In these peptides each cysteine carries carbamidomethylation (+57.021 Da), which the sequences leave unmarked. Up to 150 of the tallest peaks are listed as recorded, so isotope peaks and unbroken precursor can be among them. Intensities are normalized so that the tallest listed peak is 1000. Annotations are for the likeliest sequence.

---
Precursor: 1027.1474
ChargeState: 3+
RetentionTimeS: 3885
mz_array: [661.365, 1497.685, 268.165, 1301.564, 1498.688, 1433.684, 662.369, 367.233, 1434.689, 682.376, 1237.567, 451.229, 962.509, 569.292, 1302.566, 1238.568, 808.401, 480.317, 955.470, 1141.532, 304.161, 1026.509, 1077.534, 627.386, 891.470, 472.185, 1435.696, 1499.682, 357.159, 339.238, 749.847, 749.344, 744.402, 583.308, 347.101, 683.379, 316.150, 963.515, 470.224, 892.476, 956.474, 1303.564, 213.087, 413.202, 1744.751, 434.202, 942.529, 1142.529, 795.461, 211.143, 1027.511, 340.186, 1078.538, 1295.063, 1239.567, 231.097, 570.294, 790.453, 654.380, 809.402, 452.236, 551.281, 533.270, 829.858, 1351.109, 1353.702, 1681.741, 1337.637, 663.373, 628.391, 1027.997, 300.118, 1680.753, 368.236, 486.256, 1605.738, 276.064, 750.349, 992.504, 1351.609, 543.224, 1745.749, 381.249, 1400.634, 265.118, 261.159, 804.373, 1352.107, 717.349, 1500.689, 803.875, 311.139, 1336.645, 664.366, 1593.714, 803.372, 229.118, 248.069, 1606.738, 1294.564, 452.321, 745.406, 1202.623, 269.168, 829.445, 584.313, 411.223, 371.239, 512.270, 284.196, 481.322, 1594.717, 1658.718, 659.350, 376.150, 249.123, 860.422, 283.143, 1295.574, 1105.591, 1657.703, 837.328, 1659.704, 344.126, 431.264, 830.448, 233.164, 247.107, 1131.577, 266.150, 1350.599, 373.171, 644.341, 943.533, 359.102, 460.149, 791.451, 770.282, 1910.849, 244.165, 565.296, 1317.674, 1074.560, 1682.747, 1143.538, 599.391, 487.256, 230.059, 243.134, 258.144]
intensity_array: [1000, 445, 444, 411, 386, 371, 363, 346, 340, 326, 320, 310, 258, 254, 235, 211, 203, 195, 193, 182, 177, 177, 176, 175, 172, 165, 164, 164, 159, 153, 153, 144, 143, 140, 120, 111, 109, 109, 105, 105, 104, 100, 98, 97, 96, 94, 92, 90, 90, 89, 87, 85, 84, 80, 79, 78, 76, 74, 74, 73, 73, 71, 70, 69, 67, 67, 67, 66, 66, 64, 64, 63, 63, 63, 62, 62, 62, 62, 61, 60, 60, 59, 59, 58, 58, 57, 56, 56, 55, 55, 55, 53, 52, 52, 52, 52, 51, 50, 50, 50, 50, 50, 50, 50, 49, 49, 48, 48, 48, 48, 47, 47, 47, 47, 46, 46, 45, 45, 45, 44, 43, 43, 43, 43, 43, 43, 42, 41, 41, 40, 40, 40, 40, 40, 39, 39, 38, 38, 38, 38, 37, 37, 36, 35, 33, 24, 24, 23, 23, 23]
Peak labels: 661.365: y5, 1497.685: y12, 268.165: PVA internal, 1301.564: y10, 1498.688: y12+i, 1433.684: y12-CH4SO, 662.369: y5+i, 367.233: PVAV internal, 1434.689: y12-CH4SO+i, 682.376: b7, 1237.567: y10-CH4SO, 451.229: y3, 962.509: y8-CH4SO, 1302.566: y10+i, 1238.568: y10-CH4SO+i, 808.401: y6, 480.317: PVAVL internal, 955.470: y7, 1141.532: y9, 304.161: y2, 1077.534: y9-CH4SO, 627.386: PVAVLF internal, 891.470: y7-CH4SO, 472.185: PVCD internal, 1435.696: y12-CH4SO+2i, 1499.682: y12+2i, 357.159: CPV internal, 749.847: y12²⁺+i, 749.344: y12²⁺, 744.402: y6-CH4SO, 583.308: b6, 347.101: CDA internal, 683.379: b7+i, 316.150: b3, 963.515: y8-CH4SO+i, 892.476: y7-CH4SO+i, 956.474: y7+i, 1303.564: y10+2i, 413.202: b4, 1744.751: y14, 434.202: y3-NH3, 942.529: b9, 1142.529: y9+i, 795.461: b8, 1078.538: y9-CH4SO+i, 1239.567: y10-CH4SO+2i, 654.380: a7, 809.402: y6+i, 452.236: y3+i, 663.373: y5+2i, 628.391: PVAVLF internal+i, 1680.753: y14-CH4SO, 368.236: PVAV internal+i, 750.349: y12²⁺+2i, 543.224: PVCDA internal, 1745.749: y14+i, 381.249: IPVA internal, 1400.634: y11, 717.349: y12-CH4SO²⁺, 1500.689: y12+3i, 664.366: b7-H2O, 1593.714: y13-CH4SO, 745.406: y6-CH4SO+i, 269.168: PVA internal+i, 584.313: b6+i, 512.270: b5, 284.196: AVL internal, 481.322: PVAVL internal+i, 1594.717: y13-CH4SO+i, 1658.718: y13+i, 1105.591: b10, 1657.703: y13, 431.264: AVLF internal, 644.341: y5-NH3, 943.533: b9+i, 1910.849: y16-CH4SO, 565.296: b6-H2O, 1317.674: b12-H2O, 1143.538: y9+2i, 487.256: PIFE internal
Best candidate: SDIPVAVLFYTESCPVCDAFM(ox)PIFER
How sure: secure
Also possible: none in contention
Calculated monoisotopic mass: 3078.4177 Da; Explained intensity: 74%; Cleavages seen: 19 of 25; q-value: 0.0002; From protein: Thioredoxin reductase (Cthe_1946, A3DGT5); Species: Acetivibrio thermocellus; Observed mass: 3078.420 Da; Residues the ladder does not order: S1-I3, T11-E12, D18-A19, P22-I23, E25-R26

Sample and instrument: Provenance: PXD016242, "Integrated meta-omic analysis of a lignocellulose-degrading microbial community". The digesting enzyme was trypsin. Spectra were recorded on Q Exactive using HCD fragmentation.